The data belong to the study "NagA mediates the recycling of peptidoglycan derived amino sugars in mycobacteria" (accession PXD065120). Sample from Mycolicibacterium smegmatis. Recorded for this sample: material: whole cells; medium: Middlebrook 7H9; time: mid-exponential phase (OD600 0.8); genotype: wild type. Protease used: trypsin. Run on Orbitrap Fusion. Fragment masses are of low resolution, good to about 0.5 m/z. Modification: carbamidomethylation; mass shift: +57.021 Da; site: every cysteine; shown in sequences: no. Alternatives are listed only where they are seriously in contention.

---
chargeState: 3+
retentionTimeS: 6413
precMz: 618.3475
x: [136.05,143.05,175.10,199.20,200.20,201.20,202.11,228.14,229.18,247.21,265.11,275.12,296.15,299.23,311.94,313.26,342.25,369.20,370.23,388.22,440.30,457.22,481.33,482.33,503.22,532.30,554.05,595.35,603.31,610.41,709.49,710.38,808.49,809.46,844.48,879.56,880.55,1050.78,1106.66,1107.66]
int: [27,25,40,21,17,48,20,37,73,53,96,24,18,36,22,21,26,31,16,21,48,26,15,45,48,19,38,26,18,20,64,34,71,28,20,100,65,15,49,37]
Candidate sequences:
  EYLDLLGGIAVNLLGHR	very high, 99%
Modifications: none | Monoisotopic mass: 1852.0207 Da | Precursor mass error: -0.0 ppm | Matched intensity: 63% | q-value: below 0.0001 | Organism: Mycolicibacterium smegmatis | Observed mass: 1852.021 Da | Order not shown by the fragments: E1-L5, G7-I9, G15-H16
Identified fragments: imm(Y) (136.05); y1 (175.10); a2 (265.11); b2-H2O (275.12); y3 (369.20); b3-H2O (388.22); y8 2+ (440.30); y4 (482.33); b4-H2O (503.22); y11 2+ (554.05); y5 (595.35); y12 2+ (610.41); y6 (709.49); y6 iso1 (710.38); y7 (808.49); y7 iso1 (809.46); y8 (879.56); y8 iso1 (880.55); y11 (1106.66); y11 iso1 (1107.66)